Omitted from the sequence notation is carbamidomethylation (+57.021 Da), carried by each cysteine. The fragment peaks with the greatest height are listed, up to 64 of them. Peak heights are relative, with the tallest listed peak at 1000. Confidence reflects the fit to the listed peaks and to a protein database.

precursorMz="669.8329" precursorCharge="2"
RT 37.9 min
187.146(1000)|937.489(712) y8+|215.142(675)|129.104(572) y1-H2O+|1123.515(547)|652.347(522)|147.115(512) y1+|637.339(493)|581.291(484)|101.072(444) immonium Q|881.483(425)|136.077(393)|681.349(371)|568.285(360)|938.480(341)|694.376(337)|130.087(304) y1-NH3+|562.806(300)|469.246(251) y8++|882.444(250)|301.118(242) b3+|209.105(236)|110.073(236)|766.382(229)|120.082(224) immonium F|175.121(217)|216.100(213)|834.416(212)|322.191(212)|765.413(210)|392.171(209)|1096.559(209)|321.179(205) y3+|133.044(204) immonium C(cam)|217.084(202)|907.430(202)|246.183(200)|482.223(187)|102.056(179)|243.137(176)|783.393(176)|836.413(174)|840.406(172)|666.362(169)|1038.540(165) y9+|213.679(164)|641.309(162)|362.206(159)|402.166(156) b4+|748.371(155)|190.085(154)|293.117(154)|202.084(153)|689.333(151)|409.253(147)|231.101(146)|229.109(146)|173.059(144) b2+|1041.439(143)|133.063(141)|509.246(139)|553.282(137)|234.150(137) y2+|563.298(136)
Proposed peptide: DGQTPCLFVSSK - 0.70
Neutral mass: 1337.651 Da

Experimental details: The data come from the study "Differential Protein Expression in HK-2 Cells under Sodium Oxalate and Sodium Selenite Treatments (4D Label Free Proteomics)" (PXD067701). Origin (species): Homo sapiens. Sample details: strain: HK-2; material: cells; treatment: sodium oxalate. The protein sample was treated with trypsin for digestion. These are HCD spectra acquired on Q Exactive.